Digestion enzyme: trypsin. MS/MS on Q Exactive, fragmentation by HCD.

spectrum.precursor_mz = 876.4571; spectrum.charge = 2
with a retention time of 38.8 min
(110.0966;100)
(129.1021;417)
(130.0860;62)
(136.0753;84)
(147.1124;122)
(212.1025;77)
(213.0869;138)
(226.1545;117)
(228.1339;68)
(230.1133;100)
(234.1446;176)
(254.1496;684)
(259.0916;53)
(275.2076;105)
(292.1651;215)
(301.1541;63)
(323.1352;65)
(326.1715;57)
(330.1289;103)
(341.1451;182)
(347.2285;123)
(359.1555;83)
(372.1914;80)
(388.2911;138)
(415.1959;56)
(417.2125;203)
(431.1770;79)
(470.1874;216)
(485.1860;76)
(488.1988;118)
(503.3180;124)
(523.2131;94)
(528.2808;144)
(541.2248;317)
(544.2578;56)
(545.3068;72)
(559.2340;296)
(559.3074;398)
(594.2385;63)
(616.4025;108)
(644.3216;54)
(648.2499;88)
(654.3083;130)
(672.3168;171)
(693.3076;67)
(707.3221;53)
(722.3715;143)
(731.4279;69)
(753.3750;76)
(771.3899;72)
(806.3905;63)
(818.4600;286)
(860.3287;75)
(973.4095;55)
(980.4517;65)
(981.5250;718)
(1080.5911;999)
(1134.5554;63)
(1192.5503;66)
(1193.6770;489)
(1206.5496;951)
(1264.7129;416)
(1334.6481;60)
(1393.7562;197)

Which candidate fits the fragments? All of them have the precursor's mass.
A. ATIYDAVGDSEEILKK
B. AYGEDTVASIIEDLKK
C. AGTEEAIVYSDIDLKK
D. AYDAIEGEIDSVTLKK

Answer C: AGTEEAIVYSDIDLKK.

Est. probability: 0.99
Matched peaks:
129.1021  y1-H2O
130.0860  y1-NH3
136.0753  imm(Y)
147.1124  y1
212.1025  b3-H2O
230.1133  b3
259.0916  EE internal
275.2076  y2
330.1289  EEA internal
341.1451  b4-H2O
359.1555  b4
388.2911  y3
431.1770  TEEA internal
470.1874  b5-H2O
488.1988  b5
503.3180  y4
541.2248  b6-H2O
559.2340  b6
616.4025  y5
644.3216  a7
654.3083  b7-H2O
672.3168  b7
731.4279  y6
753.3750  b8-H2O
771.3899  b8
818.4600  y7
981.5250  y8
1080.5911  y9
1193.6770  y10
1264.7129  y11
1393.7562  y12